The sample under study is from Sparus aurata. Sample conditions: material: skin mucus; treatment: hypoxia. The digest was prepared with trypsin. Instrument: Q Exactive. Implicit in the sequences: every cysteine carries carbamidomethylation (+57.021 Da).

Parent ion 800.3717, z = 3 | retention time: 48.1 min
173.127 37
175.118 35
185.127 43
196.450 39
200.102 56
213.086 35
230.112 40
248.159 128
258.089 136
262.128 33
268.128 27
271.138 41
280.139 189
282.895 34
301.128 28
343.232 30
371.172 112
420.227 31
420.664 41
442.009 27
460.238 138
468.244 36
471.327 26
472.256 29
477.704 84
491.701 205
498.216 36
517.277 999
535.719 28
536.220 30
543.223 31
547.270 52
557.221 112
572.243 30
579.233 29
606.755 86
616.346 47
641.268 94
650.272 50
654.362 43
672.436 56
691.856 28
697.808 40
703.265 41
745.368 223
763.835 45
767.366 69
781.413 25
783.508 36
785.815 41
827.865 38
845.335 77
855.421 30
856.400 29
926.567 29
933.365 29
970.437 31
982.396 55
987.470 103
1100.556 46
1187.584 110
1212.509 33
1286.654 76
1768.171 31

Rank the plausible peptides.
AAHYETGDHMVSLNQPTSPDTK
Posterior probability: 99%

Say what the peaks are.
  213.086 int(PD)
  248.159 y_2
  262.128 b_3-H2O
  280.139 b_3
  301.128 int(HY)
  460.238 y_4
  491.701 b_9++
  498.216 int(PTSPD)
  547.270 y_5
  557.221 b_10++
  572.243 b_5
  606.755 b_11++
  641.268 b_12-H2O++
  650.272 b_12++
  697.808 b_13-H2O++
  745.368 y_7
  763.835 b_14++
  827.865 b_15++
  845.335 b_8
  855.421 y_8-H2O
  856.400 y_8-NH3
  970.437 b_18++
  982.396 b_9
  987.470 y_9
  1100.556 y_10
  1187.584 y_11
  1212.509 b_11
  1286.654 y_12

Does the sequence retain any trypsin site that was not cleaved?
The peptide contains none.